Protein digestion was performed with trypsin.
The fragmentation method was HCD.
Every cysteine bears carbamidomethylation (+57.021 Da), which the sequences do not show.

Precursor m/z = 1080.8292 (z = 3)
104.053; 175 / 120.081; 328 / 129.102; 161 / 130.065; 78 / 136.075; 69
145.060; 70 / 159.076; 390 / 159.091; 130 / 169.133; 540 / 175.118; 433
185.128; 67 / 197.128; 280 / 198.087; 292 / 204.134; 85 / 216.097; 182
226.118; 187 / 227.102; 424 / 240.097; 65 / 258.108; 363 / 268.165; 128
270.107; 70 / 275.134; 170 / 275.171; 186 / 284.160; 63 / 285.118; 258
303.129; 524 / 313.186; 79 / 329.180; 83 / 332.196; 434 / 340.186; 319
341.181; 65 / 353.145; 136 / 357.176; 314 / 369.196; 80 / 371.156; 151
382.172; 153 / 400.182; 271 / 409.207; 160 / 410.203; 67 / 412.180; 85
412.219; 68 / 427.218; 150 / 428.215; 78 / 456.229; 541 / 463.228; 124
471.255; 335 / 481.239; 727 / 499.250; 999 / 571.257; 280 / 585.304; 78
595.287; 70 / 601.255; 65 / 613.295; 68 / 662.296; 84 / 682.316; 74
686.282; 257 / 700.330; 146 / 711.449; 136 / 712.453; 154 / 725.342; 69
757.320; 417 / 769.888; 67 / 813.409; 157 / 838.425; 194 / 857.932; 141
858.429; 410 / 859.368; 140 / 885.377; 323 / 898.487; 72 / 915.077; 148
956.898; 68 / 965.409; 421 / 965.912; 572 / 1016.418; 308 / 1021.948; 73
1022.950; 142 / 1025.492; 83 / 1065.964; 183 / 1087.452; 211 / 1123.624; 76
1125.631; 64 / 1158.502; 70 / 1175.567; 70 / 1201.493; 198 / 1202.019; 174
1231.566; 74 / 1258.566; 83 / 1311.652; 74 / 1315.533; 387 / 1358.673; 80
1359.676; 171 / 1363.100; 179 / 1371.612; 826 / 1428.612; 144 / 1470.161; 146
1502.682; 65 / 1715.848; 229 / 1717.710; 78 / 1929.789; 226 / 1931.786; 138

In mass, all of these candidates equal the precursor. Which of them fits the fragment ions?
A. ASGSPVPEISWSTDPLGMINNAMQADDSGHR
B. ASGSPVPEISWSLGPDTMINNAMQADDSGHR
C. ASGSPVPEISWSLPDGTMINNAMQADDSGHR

Choice C (ASGSPVPEISWSLPDGTMINNAMQADDSGHR). Totals of matched b and y ions: 25 for A, 28 for B and 30 for C.

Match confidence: 99%
Matched peaks:
104.05: Imm-M
145.06: int. SG
159.08: b2
159.09: Imm-W
169.13: int. PV-28
175.12: y1
197.13: int. PV
198.09: b3-18
216.10: b3
227.10: int. PE
270.11: int. PDG
275.13: a4
284.16: int. SPV
285.12: b4-18
303.13: b4
340.19: int. PEI
341.18: int. GSPV
369.20: y3
371.16: int. PDGT
382.17: b5-18
400.18: b5
427.22: int. PEIS
456.23: y4
471.26: a6
481.24: b6-18
499.25: b6
571.26: y5
601.26: y11^2
613.30: int. PEISW
686.28: y6
700.33: int. PEISWS
725.34: b8
757.32: y7
838.43: b9
859.37: y16^2
885.38: y8
956.90: y18-17^2
965.41: y18^2
965.91: y18^2 13C
1016.42: y9
1021.95: y19^2
1087.45: y10
1158.50: y21^2
1201.49: y11
1202.02: y22^2
1258.57: y23^2
1311.65: b13
1315.53: y12
1363.10: y25-17^2
1371.61: y25^2
1428.61: y13
1717.71: y16
1929.79: y18